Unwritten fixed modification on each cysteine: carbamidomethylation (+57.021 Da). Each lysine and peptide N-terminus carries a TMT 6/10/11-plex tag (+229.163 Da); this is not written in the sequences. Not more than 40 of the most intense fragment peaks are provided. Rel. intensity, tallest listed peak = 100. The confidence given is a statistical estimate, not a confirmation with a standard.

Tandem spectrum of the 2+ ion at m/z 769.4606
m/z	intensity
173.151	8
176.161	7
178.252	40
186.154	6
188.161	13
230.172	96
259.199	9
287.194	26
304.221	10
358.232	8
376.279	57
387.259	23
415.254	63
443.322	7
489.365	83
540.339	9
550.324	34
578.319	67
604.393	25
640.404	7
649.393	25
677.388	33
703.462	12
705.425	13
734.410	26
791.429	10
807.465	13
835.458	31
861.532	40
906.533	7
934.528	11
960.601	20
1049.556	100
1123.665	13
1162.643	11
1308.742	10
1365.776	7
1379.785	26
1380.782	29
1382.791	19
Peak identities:
m/z 1049.556: b8+
m/z 230.172: intact tag
m/z 489.365: y2+
m/z 578.319: b3+
m/z 415.254: b2+
m/z 376.279: y1+
m/z 861.532: y6+
m/z 550.324: a3+
m/z 677.388: b4+
m/z 835.458: b6+
m/z 287.194: b1+
m/z 734.410: b5+
m/z 649.393: a4+
m/z 604.393: y3+
m/z 387.259: a2+
m/z 960.601: y7+
m/z 1123.665: y8+
m/z 807.465: a6+
m/z 703.462: y4+
m/z 1162.643: b9+
m/z 934.528: b7+
m/z 259.199: a1+
m/z 906.533: a7+
Peptide: GQYVGTVDIK (confidence 0.99)
PTMs: only the fixed ones
Molecular formula: C64[13C]8H118N14[15N]2O20
Monoisotopic mass: 1536.8917 Da
Error: +9.7 ppm
Share of listed intensity explained: 78%
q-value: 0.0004
Taxon: Desulfitobacterium hafniense
Neutral mass: 1536.907 Da
Order taken from the database: none

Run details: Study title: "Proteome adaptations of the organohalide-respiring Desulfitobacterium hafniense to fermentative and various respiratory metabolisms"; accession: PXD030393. The specimen is from Desulfitobacterium hafniense DCB-2. Proteolytic enzyme: trypsin. Instrument used: Orbitrap Fusion Lumos. Fragmentation used: HCD.